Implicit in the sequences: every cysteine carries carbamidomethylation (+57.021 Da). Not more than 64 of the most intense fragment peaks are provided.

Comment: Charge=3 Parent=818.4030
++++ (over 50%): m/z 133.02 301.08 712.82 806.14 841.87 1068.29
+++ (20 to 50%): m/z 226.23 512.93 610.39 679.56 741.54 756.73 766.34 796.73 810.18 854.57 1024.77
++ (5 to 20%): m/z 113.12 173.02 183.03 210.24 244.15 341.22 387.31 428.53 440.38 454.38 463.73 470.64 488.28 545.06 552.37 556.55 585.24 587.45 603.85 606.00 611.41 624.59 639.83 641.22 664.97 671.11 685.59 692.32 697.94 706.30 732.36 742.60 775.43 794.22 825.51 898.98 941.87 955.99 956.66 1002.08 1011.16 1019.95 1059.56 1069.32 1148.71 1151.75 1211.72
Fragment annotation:
440.38,y(3) +QHR
610.39,y(5) +GL
741.54,y(6) +M
854.57,y(7) +I
1024.77,y(9) +GL
512.93,y(9)²⁺
606.00,y(11)²⁺ +AD
756.73,y(14)²⁺ +TAE
806.14,y(15)²⁺ +V
841.87,y(16)²⁺ +A
1019.95,y(19)²⁺ +QDL
1068.29,y(20)²⁺ +P
712.82,y(20)³⁺
301.08,b(3)-H2O
825.51,b(8)-H2O
706.30,y(13)²⁺ or b(14)-H2O²⁺
Matches:
#1 ASCPQDLAVTAEADGLIMGLQHR	99%
Modified residues: only the fixed ones | Theoretical neutral mass: 2452.1839 Da | Matched intensity: 44%

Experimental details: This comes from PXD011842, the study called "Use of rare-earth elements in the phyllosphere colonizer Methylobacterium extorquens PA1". The sample comes from Methylorubrum extorquens PA1. Recorded for this sample: strain: PA1; material: bacterial cells. Enzymatic digestion was performed using trypsin. Spectra from Orbitrap Fusion, fragmentation method HCD. Low-resolution MS/MS; allow 0.5 m/z on fragment masses.